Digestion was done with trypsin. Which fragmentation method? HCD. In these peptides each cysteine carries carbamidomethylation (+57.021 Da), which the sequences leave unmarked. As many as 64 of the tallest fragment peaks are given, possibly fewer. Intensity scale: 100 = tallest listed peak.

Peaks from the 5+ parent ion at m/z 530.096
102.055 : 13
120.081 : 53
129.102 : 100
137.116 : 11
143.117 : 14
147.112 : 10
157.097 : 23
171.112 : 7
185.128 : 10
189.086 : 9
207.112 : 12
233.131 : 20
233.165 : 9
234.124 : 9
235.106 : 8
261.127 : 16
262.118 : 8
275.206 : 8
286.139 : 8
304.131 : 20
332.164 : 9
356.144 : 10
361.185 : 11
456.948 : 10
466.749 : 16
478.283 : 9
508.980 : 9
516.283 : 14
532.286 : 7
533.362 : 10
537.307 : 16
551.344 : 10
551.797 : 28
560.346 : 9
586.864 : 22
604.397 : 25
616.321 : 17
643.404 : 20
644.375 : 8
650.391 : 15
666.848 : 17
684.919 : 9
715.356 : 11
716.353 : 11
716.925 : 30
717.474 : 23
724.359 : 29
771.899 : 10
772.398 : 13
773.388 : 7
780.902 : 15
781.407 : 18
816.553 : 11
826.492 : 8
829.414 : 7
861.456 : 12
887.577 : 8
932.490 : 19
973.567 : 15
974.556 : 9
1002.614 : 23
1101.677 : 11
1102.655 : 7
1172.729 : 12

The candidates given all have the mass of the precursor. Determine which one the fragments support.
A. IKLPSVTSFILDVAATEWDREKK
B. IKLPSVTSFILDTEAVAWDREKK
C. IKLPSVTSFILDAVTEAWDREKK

B - IKLPSVTSFILDTEAVAWDREKK.

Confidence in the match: firm
Peak identities: y1 = 147.112, y2 = 275.206, y4 = 560.346, y6 = 861.456, y7 = 932.490, y7(2+) = 466.749, y8(2+) = 516.283, y9(2+) = 551.797, y10(2+) = 616.321, y11(2+) = 666.848, y12(2+) = 724.359, y13(2+) = 780.902, b8 = 826.492, b9 = 973.567, y1-H2O = 129.102, y12-H2O(2+) = 715.356, y13-H2O(2+) = 771.899, b9-H2O(2+) = 478.283, immonium E = 102.055, immonium F = 120.081, y13-H2O(2+) 13C = 772.398, y13(2+) 13C = 781.407